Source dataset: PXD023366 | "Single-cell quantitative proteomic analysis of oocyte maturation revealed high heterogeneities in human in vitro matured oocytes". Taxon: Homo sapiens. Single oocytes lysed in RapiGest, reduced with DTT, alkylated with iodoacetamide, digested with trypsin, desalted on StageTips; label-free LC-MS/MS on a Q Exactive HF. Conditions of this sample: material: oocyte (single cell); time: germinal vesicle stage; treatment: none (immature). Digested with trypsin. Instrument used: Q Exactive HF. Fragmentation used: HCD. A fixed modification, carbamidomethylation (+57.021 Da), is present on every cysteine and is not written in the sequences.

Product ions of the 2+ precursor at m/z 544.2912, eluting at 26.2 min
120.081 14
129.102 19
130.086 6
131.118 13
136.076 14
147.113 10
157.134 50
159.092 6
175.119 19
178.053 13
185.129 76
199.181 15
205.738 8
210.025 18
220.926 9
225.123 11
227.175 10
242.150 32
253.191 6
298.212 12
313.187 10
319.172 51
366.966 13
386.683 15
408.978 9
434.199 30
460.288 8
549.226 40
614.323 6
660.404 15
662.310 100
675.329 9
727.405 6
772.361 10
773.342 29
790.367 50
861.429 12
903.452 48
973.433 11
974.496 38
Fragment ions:
175.119: y1
319.172: y3
434.199: y4
549.226: y5
662.310: y6
790.367: y7
903.452: y8
974.496: y9
185.129: b2
298.212: b3
772.361: y7-H2O
773.342: y7-NH3
386.683: y7-H2O^2
157.134: a2
242.150: LQ internal
313.187: ALQ internal
Matches: {"IALQLDDGSR": "confident"}
Modifications: none
Elemental formula: C45H78N14O17
Monoisotopic mass: 1086.5669 Da
Bonds covered: 8 of 9
Protein's organism: Homo sapiens
Neutral mass: 1086.568 Da
Order not fixed by the main ion series: G8-S9